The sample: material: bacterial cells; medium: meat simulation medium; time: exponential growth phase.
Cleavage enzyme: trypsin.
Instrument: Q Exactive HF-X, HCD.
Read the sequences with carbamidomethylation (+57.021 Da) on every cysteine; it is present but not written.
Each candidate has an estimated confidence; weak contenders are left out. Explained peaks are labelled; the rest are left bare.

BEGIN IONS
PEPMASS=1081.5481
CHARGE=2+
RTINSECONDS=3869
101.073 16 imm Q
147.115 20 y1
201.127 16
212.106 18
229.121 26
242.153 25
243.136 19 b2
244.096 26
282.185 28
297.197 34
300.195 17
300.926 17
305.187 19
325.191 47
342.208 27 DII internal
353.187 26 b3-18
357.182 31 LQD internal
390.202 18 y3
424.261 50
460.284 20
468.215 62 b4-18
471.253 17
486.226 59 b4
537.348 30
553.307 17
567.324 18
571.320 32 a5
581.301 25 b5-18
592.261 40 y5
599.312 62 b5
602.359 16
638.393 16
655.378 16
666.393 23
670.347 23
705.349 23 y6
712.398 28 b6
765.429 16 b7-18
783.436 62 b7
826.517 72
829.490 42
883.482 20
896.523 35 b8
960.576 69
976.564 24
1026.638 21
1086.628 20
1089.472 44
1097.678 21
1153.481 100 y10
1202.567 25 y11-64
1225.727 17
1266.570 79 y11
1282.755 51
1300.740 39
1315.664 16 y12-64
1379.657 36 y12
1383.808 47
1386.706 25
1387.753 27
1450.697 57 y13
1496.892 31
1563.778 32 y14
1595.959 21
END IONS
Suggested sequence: ELQDIIAILGM[Oxidation]DELSDNEK - 99%
Mods: oxidation on M11 | Mass error: +16.5 ppm | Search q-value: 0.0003 | From protein: ATP synthase subunit beta (atpD, A0AAW8R8P2) | Residues: 383-401 | Order taken from the database: E1-L2, Q3-D4, G10-E13, S15-D16, N17-E18
Probable co-eluting peptide: ELPGGIVLTGGAASLPGVIELAK, charge 2, m/z 1081.64; its peaks: y4 460.284, b6 567.324, b7 666.393, y8 826.517, y10 1026.638, y11 1097.678, y13 1225.727, y14 1282.755, y15 1383.808, y16 1496.892, y17 1595.959